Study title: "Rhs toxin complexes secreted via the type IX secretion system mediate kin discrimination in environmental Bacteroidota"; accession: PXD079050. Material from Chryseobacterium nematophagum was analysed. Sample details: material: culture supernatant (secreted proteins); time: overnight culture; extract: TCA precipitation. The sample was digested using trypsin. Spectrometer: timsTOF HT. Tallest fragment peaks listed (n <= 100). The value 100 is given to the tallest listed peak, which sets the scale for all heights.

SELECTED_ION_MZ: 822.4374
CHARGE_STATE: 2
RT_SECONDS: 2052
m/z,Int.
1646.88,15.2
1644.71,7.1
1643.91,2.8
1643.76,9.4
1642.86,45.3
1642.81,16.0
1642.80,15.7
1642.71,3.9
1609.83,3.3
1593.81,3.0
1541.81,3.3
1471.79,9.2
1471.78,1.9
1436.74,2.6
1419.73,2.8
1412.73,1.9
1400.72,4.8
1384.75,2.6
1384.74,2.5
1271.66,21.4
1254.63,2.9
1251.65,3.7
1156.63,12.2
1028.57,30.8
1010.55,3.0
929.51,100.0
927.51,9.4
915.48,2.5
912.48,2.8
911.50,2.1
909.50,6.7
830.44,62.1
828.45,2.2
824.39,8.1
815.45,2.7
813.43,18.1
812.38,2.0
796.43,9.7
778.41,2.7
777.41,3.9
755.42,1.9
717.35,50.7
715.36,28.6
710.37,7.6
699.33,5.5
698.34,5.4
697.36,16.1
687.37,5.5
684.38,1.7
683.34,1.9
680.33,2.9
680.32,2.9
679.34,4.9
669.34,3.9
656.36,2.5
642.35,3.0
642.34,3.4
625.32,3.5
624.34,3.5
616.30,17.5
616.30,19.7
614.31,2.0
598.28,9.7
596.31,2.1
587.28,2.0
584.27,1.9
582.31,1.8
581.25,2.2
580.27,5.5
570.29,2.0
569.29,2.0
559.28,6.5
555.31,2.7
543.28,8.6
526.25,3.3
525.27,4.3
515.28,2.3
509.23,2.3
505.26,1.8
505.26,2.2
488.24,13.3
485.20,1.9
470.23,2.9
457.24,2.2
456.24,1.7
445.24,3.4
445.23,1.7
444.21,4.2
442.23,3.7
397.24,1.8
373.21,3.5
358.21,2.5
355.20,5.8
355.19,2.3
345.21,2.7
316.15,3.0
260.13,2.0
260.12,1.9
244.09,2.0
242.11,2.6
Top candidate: TASIDQVVITGNSNPK (confident, 99%)
Formula: C69H118N20O26
Monoisotopic mass: 1642.8526 Da
Error: +4.6 ppm
Matched intensity: 64%
Bonds covered: 13 of 15
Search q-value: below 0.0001
Measured neutral mass: 1642.860 Da
Order not fixed by the main ion series: T1-A2, P15-K16
Fragment annotation: 242.11 [b3-H2O]; 260.13 [b3]; 316.15 [int. SID]; 345.21 [a4]; 355.20 [b4-H2O]; 358.21 [y3]; 373.21 [b4]; 442.23 [int. DQVV]; 445.24 [y4]; 456.24 [y9-H2O++]; 470.23 [b5-H2O]; 488.24 [b5]; 559.28 [y5]; 598.28 [b6-H2O]; 616.30 [b6]; 616.30 [y6]; 687.37 [a7]; 697.36 [b7-H2O]; 698.34 [b7-NH3]; 699.33 [y7-H2O]; 715.36 [b7]; 717.35 [y7]; 796.43 [b8-H2O]; 813.43 [parent-H2O++]; 830.44 [y8]; 909.50 [b9-H2O]; 911.50 [y9-H2O]; 912.48 [y9-NH3]; 927.51 [b9]; 929.51 [y9]; 1010.55 [b10-H2O]; 1028.57 [b10]; 1156.63 [y11]; 1254.63 [y12-NH3]; 1271.66 [y12]; 1384.74 [y13]; 1400.72 [b14]; 1471.78 [y14]